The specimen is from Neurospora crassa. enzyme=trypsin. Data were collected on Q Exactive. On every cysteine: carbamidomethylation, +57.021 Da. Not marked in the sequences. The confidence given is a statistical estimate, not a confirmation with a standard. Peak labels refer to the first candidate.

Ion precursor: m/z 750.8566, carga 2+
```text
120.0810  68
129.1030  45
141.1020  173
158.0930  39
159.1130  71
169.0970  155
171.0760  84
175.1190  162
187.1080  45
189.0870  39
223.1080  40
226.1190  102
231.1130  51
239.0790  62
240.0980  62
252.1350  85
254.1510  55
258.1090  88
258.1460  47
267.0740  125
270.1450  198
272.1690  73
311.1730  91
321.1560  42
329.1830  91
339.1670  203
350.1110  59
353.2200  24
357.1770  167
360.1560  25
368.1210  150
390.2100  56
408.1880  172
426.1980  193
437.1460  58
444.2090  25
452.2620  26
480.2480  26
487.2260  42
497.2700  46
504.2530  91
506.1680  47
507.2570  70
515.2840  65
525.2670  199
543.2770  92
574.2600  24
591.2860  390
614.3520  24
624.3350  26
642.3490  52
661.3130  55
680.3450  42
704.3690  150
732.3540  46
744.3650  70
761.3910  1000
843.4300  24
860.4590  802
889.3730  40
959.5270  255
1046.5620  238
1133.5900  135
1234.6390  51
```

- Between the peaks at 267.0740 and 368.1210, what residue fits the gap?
  A difference of 101.0470 is observed; it matches threonine (T), residue mass 101.0477.

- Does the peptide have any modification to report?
  Yes. Modification(s): phosphorylation on S1.

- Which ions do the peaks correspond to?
  - y1+ +R, 175.1190
- y4+ +GSA, 390.2100
- y5+ +N, 504.2530
- y6+ +S, 591.2860
- y7+ +L, 704.3690
- y8+ +G, 761.3910
- y9+ +V, 860.4590
- y10+ +V, 959.5270
- y11+ +S, 1046.5620
- y12+ +S, 1133.5900
- y13+ +T, 1234.6390
- b2+ +S(ph)V, 267.0740
- b3+ +T, 368.1210
- y1-NH3+, 158.0930
- y5-NH3+, 487.2260
- y6-NH3+, 574.2600
- y8-NH3+, 744.3650
- y9-NH3+, 843.4300
- b2-H3PO4+, 169.0970
- b3-H3PO4+, 270.1450
- b3-H2O+, 350.1110
- b4-H3PO4+, 357.1770
- b4-H2O+, 437.1460
- b5-H3PO4+, 444.2090
- b6-H3PO4+, 543.2770
- b7-H3PO4+, 642.3490
- a2+, 239.0790
- internal SV-CO, 159.1130
- internal TS-H2O, 171.0760
- internal SV, 187.1080
- internal TS, 189.0870
- internal GLS, 258.1460

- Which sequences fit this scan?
  S(ph)VTSSVVGLSNGSAR - near certain

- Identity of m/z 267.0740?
  The peak at m/z 267.0740 is the ion b2+, which here means the first 2 residues (SV), charge 1+.

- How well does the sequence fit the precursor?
  Calculation gives m/z 750.8563, hence an error of +0.4 ppm.

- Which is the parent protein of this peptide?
  Mannosyl-oligosaccharide glucosidase (NCU01768, Q7RU87), residues 988 to 1002.

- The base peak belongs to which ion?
  The peak at m/z 761.3910 is assigned to y8+, which represents the last 8 residues (GLSNGSAR), charge 1+.